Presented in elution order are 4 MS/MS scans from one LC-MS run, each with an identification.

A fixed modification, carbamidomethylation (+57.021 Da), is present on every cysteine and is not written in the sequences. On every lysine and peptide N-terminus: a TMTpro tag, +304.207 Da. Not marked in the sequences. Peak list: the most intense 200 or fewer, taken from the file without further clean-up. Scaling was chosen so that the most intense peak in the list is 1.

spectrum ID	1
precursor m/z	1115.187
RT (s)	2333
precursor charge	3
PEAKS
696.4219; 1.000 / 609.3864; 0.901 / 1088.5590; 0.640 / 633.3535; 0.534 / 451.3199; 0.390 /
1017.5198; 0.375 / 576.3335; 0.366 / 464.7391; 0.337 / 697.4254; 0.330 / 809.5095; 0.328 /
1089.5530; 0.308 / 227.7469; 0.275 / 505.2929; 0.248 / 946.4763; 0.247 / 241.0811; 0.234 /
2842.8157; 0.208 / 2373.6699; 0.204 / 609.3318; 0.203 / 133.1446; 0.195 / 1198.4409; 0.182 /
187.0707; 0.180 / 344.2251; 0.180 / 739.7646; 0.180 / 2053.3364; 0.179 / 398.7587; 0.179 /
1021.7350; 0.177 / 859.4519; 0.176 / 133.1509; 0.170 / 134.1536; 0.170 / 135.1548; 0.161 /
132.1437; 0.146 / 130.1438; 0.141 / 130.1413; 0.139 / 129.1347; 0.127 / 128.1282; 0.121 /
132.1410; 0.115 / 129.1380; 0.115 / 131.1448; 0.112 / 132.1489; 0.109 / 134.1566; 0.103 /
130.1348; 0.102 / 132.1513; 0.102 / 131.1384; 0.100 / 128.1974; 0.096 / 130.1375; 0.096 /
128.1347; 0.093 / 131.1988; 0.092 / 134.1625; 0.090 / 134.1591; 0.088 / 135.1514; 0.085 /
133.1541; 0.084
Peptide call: AEAGPESAAGGQEEEEGEDEEELSGTK, strong, 90%
Modified residues: only the fixed ones | Chemical formula: C124[13C]14H217N31[15N]4O60 | Intensity explained: 76% | Residues whose order the peaks leave open: A1-E2, P5-E6, G10-E22, G25-T26
Interpreted peaks:
mz,ion
451.3199,y1
609.3864,y3
696.4219,y4
809.5095,y5
505.2929,b2
576.3335,b3
633.3535,b4
859.4519,b6
946.4763,b7
1017.5198,b8
1088.5590,b9
187.0707,EG internal
128.1282,reporter ion
128.1347,reporter ion
129.1347,reporter ion
129.1380,reporter ion
130.1348,reporter ion
130.1375,reporter ion
130.1413,reporter ion
130.1438,reporter ion
131.1384,reporter ion
131.1448,reporter ion
132.1410,reporter ion
132.1437,reporter ion
132.1489,reporter ion
132.1513,reporter ion
133.1446,reporter ion
133.1509,reporter ion
133.1541,reporter ion
134.1536,reporter ion
134.1566,reporter ion
134.1591,reporter ion
135.1514,reporter ion
135.1548,reporter ion
697.4254,y4 iso1
1089.5530,b9 iso1

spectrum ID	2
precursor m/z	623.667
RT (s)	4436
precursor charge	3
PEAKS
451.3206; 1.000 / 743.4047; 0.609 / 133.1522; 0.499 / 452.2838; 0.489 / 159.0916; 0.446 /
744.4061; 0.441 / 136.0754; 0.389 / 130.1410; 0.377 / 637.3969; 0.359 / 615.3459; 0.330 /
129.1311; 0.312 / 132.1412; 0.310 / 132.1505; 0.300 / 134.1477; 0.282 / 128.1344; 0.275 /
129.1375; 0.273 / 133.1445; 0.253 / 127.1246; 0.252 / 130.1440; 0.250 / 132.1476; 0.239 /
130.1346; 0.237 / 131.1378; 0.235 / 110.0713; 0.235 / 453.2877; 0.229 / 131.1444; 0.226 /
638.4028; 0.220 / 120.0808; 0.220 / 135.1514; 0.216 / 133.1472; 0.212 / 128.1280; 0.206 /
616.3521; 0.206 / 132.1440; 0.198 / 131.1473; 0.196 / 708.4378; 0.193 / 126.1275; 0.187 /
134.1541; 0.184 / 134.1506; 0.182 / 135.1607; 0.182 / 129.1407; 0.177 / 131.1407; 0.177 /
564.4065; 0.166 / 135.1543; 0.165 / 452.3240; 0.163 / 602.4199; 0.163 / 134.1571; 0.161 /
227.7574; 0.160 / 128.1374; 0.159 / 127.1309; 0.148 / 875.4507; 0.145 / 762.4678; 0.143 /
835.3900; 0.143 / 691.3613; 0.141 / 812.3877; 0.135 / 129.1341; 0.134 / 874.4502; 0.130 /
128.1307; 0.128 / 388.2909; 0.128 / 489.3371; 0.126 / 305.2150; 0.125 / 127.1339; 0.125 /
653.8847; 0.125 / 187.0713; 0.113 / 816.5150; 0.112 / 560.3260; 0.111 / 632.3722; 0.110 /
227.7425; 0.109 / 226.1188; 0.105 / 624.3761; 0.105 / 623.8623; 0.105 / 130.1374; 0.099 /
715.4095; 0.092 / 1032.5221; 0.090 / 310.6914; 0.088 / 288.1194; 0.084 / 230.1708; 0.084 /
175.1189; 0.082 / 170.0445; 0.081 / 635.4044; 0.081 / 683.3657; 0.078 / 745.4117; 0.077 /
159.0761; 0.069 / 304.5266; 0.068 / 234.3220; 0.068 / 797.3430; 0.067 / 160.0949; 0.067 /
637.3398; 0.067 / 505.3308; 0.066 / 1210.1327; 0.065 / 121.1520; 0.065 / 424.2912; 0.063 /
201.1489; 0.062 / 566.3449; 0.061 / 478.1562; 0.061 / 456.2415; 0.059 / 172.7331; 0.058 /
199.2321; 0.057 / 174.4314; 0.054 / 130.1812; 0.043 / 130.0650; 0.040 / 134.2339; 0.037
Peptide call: FYQMTGEAWK, very strong, 99%
Modified residues: only the fixed ones | Chemical formula: C75[13C]14H131N15[15N]4O22S | Intensity explained: 79% | Residues whose order the peaks leave open: T5-G6
Interpreted peaks:
mz,ion
451.3206,y1
637.3969,y2
708.4378,y3
452.2838,b1
615.3459,b2
743.4047,b3
874.4502,b4
1032.5221,b6
310.6914,y2-NH3(2+)
424.2912,a1
715.4095,a3
159.0761,TG internal
187.0713,GE internal
288.1194,TGE internal
120.0808,immonium F
136.0754,immonium Y
159.0916,immonium W
305.2150,tag ion
126.1275,reporter ion
127.1246,reporter ion
127.1309,reporter ion
127.1339,reporter ion
128.1280,reporter ion
128.1307,reporter ion
128.1344,reporter ion
128.1374,reporter ion
129.1311,reporter ion
129.1341,reporter ion
129.1375,reporter ion
129.1407,reporter ion
130.1346,reporter ion
130.1374,reporter ion
130.1410,reporter ion
130.1440,reporter ion
131.1378,reporter ion
131.1407,reporter ion
131.1444,reporter ion
131.1473,reporter ion
132.1412,reporter ion
132.1440,reporter ion
132.1476,reporter ion
132.1505,reporter ion
133.1445,reporter ion
133.1472,reporter ion
133.1522,reporter ion
134.1477,reporter ion
134.1506,reporter ion
134.1541,reporter ion
134.1571,reporter ion
135.1514,reporter ion
135.1543,reporter ion
135.1607,reporter ion
160.0949,immonium W iso1
452.3240,y1 iso1
453.2877,b1 iso1
616.3521,b2 iso1
638.4028,y2 iso1
744.4061,b3 iso1
745.4117,b3 iso2
875.4507,b4 iso1

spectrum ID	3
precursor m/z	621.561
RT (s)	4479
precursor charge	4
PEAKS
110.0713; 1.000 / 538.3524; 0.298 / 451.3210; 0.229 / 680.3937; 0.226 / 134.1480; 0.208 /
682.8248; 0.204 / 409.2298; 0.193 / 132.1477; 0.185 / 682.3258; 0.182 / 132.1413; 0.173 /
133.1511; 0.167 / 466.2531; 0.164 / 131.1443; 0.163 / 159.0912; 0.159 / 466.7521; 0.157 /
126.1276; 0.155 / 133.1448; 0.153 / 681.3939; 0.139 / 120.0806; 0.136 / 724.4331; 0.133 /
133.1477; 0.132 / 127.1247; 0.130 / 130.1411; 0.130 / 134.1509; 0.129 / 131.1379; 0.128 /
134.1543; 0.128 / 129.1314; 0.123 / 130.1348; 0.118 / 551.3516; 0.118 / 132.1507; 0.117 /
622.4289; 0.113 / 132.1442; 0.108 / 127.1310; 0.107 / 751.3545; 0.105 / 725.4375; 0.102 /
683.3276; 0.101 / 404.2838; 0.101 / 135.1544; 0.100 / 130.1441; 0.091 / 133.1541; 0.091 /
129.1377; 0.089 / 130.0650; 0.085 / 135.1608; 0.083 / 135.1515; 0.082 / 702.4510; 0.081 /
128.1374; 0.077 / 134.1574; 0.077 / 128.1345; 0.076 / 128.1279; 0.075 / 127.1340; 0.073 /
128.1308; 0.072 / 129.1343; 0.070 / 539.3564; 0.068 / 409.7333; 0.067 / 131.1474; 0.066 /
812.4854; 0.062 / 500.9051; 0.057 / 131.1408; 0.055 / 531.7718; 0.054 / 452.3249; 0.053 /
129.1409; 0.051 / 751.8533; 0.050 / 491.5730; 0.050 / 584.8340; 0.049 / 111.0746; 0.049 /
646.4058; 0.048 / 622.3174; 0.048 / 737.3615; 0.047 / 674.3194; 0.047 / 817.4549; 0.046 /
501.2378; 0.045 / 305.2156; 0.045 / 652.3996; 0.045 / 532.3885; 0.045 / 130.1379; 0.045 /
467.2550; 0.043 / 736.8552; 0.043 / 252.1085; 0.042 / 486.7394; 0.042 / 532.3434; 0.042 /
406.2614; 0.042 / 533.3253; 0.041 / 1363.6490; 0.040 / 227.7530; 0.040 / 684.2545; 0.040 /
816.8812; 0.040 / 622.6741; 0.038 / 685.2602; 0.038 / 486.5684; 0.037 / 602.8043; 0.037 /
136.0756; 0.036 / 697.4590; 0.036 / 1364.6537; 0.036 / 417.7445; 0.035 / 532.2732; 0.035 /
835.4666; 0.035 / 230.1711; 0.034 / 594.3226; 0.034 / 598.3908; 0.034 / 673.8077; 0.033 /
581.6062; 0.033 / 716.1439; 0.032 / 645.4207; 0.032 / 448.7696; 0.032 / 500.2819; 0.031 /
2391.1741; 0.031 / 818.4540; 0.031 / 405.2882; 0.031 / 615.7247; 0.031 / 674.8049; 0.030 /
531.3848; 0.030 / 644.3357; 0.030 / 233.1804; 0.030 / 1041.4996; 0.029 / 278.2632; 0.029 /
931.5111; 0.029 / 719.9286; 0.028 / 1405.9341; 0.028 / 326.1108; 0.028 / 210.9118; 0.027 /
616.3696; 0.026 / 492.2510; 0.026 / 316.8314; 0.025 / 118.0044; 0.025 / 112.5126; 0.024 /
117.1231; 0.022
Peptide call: VFEHNMWDHMQWSK, very strong, 99%
Modified residues: only the fixed ones | Chemical formula: C101[13C]14H165N25[15N]4O28S2 | Intensity explained: 79% | Residues whose order the peaks leave open: W7-D8, M10-Q11
Interpreted peaks:
mz,ion
451.3210,y1
538.3524,y2
724.4331,y3
404.2838,b1
551.3516,b2
680.3937,b3
817.4549,b4
409.2298,b4(2+)
466.2531,b5(2+)
531.7718,b6(2+)
1363.6490,b8
682.3258,b8(2+)
500.9051,b9(3+)
835.4666,y4-NH3
417.7445,y4-H2O(2+)
673.8077,b8-NH3(2+)
652.3996,a3
252.1085,HN internal
110.0713,immonium H
120.0806,immonium F
159.0912,immonium W
305.2156,tag ion
126.1276,reporter ion
127.1247,reporter ion
127.1310,reporter ion
127.1340,reporter ion
128.1279,reporter ion
128.1308,reporter ion
128.1345,reporter ion
128.1374,reporter ion
129.1314,reporter ion
129.1343,reporter ion
129.1377,reporter ion
129.1409,reporter ion
130.1348,reporter ion
130.1379,reporter ion
130.1411,reporter ion
130.1441,reporter ion
131.1379,reporter ion
131.1408,reporter ion
131.1443,reporter ion
131.1474,reporter ion
132.1413,reporter ion
132.1442,reporter ion
132.1477,reporter ion
132.1507,reporter ion
133.1448,reporter ion
133.1477,reporter ion
133.1511,reporter ion
133.1541,reporter ion
134.1480,reporter ion
134.1509,reporter ion
134.1543,reporter ion
134.1574,reporter ion
135.1515,reporter ion
135.1544,reporter ion
135.1608,reporter ion
111.0746,immonium H iso1
405.2882,b1 iso1
409.7333,b4(2+) iso1
452.3249,y1 iso1
466.7521,b5(2+) iso1
467.2550,b5(2+) iso2
501.2378,b9(3+) iso1
532.2732,b6(2+) iso1
539.3564,y2 iso1
681.3939,b3 iso1
682.8248,b8(2+) iso1
683.3276,b8(2+) iso2
725.4375,y3 iso1
818.4540,b4 iso1
1364.6537,b8 iso1

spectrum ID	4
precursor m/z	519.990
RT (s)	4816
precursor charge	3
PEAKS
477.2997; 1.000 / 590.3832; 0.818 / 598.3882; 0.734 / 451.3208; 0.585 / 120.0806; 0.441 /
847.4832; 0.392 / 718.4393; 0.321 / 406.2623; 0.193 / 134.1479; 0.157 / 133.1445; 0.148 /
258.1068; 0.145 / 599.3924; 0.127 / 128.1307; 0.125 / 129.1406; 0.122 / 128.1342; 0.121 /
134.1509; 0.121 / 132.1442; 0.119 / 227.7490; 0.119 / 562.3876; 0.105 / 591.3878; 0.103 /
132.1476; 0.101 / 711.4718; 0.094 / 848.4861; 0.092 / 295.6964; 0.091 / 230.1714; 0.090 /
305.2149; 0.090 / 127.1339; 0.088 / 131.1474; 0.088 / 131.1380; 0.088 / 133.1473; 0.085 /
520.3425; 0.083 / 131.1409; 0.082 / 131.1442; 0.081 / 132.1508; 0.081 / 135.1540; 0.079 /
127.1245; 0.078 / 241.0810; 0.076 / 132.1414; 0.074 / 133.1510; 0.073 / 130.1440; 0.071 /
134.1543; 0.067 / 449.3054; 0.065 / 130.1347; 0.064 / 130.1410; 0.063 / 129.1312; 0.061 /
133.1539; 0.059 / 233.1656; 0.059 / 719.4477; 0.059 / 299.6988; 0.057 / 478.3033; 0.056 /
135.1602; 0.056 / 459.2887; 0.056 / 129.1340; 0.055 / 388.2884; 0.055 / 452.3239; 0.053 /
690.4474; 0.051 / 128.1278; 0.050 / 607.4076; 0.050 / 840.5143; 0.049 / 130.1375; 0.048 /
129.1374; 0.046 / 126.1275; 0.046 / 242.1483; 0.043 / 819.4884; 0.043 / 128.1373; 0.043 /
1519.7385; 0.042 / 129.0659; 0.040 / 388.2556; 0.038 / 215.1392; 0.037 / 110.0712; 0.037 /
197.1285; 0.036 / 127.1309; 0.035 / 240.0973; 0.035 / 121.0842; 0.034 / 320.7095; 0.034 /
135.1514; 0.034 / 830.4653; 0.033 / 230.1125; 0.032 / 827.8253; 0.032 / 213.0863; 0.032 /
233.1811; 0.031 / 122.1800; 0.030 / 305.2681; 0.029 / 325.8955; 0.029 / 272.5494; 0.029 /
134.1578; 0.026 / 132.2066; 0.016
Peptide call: TALDLAAFK, strong, 90%
Modified residues: only the fixed ones | Chemical formula: C60[13C]14H122N12[15N]4O19 | Intensity explained: 74% | Residues whose order the peaks leave open: D4-A7
Interpreted peaks:
mz,ion
451.3208,y1
598.3882,y2
299.6988,y2(2+)
406.2623,b1
477.2997,b2
590.3832,b3
459.2887,b2-H2O
449.3054,a2
562.3876,a3
120.0806,immonium F
305.2149,tag ion
126.1275,reporter ion
127.1245,reporter ion
127.1309,reporter ion
127.1339,reporter ion
128.1278,reporter ion
128.1307,reporter ion
128.1342,reporter ion
128.1373,reporter ion
129.1312,reporter ion
129.1340,reporter ion
129.1374,reporter ion
129.1406,reporter ion
130.1347,reporter ion
130.1375,reporter ion
130.1410,reporter ion
130.1440,reporter ion
131.1380,reporter ion
131.1409,reporter ion
131.1442,reporter ion
131.1474,reporter ion
132.1414,reporter ion
132.1442,reporter ion
132.1476,reporter ion
132.1508,reporter ion
133.1445,reporter ion
133.1473,reporter ion
133.1510,reporter ion
133.1539,reporter ion
134.1479,reporter ion
134.1509,reporter ion
134.1543,reporter ion
134.1578,reporter ion
135.1514,reporter ion
135.1540,reporter ion
135.1602,reporter ion
121.0842,immonium F iso1
452.3239,y1 iso1
478.3033,b2 iso1
591.3878,b3 iso1
599.3924,y2 iso1

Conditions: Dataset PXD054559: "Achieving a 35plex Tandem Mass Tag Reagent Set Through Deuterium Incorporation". The origin of the sample is Homo sapiens. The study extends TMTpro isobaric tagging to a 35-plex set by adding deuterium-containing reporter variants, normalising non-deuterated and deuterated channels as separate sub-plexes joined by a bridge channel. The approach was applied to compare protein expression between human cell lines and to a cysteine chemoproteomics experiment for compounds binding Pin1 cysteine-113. The proteins had been digested by trypsin. The experiment used HCD for fragmentation.